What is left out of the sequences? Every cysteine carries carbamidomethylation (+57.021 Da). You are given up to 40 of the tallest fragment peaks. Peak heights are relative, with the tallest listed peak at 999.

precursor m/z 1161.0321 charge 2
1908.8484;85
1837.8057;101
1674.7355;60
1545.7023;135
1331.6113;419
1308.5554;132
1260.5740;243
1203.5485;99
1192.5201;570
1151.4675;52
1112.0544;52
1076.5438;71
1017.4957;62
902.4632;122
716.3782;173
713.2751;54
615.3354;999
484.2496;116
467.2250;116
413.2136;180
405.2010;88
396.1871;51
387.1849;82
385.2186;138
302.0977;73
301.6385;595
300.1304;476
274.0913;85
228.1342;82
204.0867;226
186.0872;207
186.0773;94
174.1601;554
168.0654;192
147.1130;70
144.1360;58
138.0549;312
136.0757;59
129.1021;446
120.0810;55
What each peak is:
147.1130	y1
405.2010	y3
615.3354	y5
716.3782	y6
902.4632	y7
1017.4957	y8
1203.5485	y10
1260.5740	y11
1331.6113	y12
1545.7023	y14
1674.7355	y15
1837.8057	y16
1908.8484	y17
186.0872	b2
300.1304	b3
413.2136	b4
484.2496	b5
129.1021	y1-H2O
387.1849	y3-H2O
396.1871	b4-NH3
467.2250	b5-NH3
385.2186	a4
228.1342	internal-NI
302.0977	internal-GED
136.0757	immonium Y
Suggested sequence: ANNIAYEDVAGGEDWTPIEEK
Assignment confidence: 99%
Mass error: +0.0 ppm
Matched intensity: 60%
Observed mass: 2320.050 Da
Stretches of unproven order: A1-N2, D8-V9, G12-E13, P17-I18

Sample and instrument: Sample source (organism): Xenopus laevis. Conditions of this sample: material: calvaria bone (frontoparietal); time: stage NF60 (metamorphic tadpole). The protein sample was treated with trypsin for digestion. Which instrument? Q Exactive HF-X. Fragment peaks have been charge-reduced to 1+ wherever their charge could be determined.